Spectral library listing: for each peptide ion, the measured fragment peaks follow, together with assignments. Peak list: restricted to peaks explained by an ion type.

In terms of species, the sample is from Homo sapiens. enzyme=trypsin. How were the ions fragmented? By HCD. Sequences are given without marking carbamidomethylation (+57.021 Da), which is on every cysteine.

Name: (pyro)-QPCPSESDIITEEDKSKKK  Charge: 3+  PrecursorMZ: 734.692
129.102	35	y1-H2O+
133.043	59	imm. C(cam)
147.113	18	y1+
157.097	8	int. PS-CO
181.097	31	a2+
185.092	9	int. PS
201.124	8	int. DI-CO
209.092	26	b2+
215.139	6	int. IT
217.083	10	int. SE
229.118	6	int. DI
275.208	15	y2+
296.125	11	int. PSE-H2O
314.135	13	int. PSE
316.150	11	int. SDI
342.203	11	int. DII
369.122	100	b3+
401.167	9	int. PSES
419.141	12	int. SESD
490.337	12	y4+
516.193	26	int. PSESD
603.343	6	y10++
611.985	7	y16+++
618.434	15	y5+
629.278	12	int. PSESDI
751.914	7	y13-H2O++
760.914	15	y13++
816.933	7	y14-NH3++
860.447	6	y15-NH3++
862.504	9	y7+
868.949	24	y15++
908.469	16	y16-H2O++
917.474	37	y16++
991.540	16	y8+
1092.588	43	y9+
1205.671	30	y10+
1433.786	7	y12+
1520.828	9	y13+
ID confidence: 0.99

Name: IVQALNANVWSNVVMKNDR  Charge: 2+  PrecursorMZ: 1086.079
175.120	28	y1+
185.129	5	int. AL
185.166	16	a2+
200.104	19	int. QA
213.161	24	b2+
228.136	14	int. VQ
290.147	9	y2+
299.173	25	int. VQA
313.188	16	int. QAL
341.220	64	b3+
384.262	6	a4+
394.245	4	b4-H2O+
404.189	48	y3+
412.257	76	b4+
497.347	6	a5+
525.342	23	b5+
532.284	33	y4+
639.385	6	b6+
663.327	53	y5+
692.410	6	b7-H2O+
693.387	7	b7-NH3+
710.426	28	b7+
762.394	44	y6+
823.912	9	y14++
861.473	16	y7+
880.458	15	y15++
906.509	17	b9-NH3+
915.971	17	y16++
916.474	26	y16++ isotope
923.533	23	b9+
970.992	13	y17-H2O++
971.488	27	y17-NH3++
975.515	19	y8+
980.000	34	y17++
1029.540	8	y18++
1062.539	61	y9+
1077.069	16	prec-H2O++
1077.569	57	prec-NH3++
1231.590	7	y10-NH3+
1232.590	7	y10-NH3+ isotope
1248.625	100	y10+
1347.688	18	y11+
1461.729	31	y12+
1532.772	23	y13+
1646.806	31	y14+
1759.908	8	y15+
ID confidence: 0.99

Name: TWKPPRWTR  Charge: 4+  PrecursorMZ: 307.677
159.093	14	imm. W
175.120	6	y1+
260.141	4	a2+
271.492	2	y6+++
309.680	2	y4++
358.207	27	y5++
376.216	5	y8+++
397.729	4	y6-H2O++
398.219	8	b3-H2O+
406.733	100	y6++
470.781	11	y7++
698.380	2	y5-NH3+
795.433	1	y6-NH3+
ID confidence: 0.99